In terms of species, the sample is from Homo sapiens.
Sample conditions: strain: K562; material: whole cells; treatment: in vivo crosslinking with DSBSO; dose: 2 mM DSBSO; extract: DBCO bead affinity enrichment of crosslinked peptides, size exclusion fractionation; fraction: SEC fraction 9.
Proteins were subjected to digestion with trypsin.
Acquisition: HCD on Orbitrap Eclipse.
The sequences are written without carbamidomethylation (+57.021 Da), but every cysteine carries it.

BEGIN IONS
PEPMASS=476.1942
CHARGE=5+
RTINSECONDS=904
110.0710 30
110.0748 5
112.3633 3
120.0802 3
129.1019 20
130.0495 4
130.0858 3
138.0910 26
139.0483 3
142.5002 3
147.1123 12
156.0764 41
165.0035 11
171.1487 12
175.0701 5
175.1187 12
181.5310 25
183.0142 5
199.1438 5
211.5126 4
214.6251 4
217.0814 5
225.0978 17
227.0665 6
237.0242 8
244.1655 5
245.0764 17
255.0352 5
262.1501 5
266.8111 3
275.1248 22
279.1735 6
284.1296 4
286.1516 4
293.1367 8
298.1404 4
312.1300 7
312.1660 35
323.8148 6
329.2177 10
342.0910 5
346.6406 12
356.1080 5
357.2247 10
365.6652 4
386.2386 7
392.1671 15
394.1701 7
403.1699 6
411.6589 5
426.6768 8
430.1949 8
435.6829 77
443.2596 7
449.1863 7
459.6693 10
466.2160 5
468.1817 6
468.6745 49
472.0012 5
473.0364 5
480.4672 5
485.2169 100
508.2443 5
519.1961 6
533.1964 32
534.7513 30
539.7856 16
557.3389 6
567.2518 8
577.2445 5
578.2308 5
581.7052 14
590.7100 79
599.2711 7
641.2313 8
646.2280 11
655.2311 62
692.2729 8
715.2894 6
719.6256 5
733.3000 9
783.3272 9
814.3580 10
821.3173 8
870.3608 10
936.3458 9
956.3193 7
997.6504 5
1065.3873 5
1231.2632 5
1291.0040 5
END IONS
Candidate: SHSHQDEDEDEVVSSEHHHH
Posterior probability: 99%
Could also be: none
Elemental formula: C95H133N33O40
Calculated monoisotopic mass: 2375.9388 Da
Precursor mass error: -1.7 ppm
Matched intensity: 66%
Organism: Homo sapiens
Measured neutral mass: 2375.935 Da
Order not fixed by the main ion series: S1-H2, S15-E16
Annotation: 110.07 imm. H; 156.08 y1; 171.15 int VV-CO; 175.07 int SS; 199.14 int VV; 217.08 int SE; 225.10 b2; 227.07 int DE-H2O; 245.08 int DE; 275.12 y2-H2O; 284.13 y4++; 293.14 y2; 312.13 b3; 323.81 y8+++; 346.64 b6++; 392.17 y6++; 426.68 y7-H2O++; 430.19 y3; 435.68 y7++; 449.19 b4; 459.67 b8-H2O++; 468.18 int SHQD; 468.67 b8++; 485.22 y8++; 533.20 b9++; 534.75 y9++; 567.25 y4; 577.24 b5; 581.71 b10-H2O++; 590.71 b10++; 599.27 y10++; 646.23 b11-H2O++; 655.23 b11++; 692.27 b6; 783.33 y6; 821.32 b7; 870.36 y7; 936.35 b8; 1065.39 b9